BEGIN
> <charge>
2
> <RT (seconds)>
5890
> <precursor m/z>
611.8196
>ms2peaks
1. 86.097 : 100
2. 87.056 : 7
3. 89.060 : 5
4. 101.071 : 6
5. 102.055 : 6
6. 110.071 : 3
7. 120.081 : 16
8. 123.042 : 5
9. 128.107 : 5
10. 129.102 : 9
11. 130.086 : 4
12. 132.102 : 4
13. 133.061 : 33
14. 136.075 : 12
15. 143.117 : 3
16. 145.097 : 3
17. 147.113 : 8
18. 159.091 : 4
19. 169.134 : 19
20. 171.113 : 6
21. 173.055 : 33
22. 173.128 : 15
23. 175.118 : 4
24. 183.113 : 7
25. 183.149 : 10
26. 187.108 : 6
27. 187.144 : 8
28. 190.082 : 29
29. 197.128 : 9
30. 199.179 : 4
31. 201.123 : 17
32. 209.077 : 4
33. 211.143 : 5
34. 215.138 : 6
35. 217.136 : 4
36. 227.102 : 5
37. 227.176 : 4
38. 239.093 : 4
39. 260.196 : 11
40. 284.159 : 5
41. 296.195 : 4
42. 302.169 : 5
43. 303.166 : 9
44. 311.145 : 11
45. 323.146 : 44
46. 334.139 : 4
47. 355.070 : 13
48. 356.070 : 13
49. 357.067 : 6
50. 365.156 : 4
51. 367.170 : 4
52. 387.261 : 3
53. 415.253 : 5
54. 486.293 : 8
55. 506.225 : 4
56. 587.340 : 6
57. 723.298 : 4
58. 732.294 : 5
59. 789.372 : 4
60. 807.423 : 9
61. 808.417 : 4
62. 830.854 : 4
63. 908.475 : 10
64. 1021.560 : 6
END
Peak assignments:
immonium L/I	86.097
immonium N	87.056
immonium E	102.055
immonium F	120.081
y1	133.061
a2	145.097
y2-NH3	173.055
y2	190.082
int ITS-H2O	284.159
int ITS	302.169
y3	303.166
int GEF	334.139
int ITSL	415.253
b5	506.225
b8-H2O	789.372
Hits:
1) ATGEFITSLIGN: low

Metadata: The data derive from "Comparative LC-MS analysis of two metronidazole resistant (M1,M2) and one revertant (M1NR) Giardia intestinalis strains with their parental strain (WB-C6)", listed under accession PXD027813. Biological source: Giardia lamblia ATCC 50803. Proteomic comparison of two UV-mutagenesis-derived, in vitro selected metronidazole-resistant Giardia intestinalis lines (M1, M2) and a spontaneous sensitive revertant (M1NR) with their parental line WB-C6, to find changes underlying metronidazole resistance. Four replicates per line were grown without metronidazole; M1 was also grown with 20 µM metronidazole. Sample conditions: material: trophozoite cells; medium: TYI-S-33; strain: WB-C6; genotype: parental, metronidazole sensitive. Digestion enzyme: trypsin. These are HCD spectra acquired on Q Exactive Plus.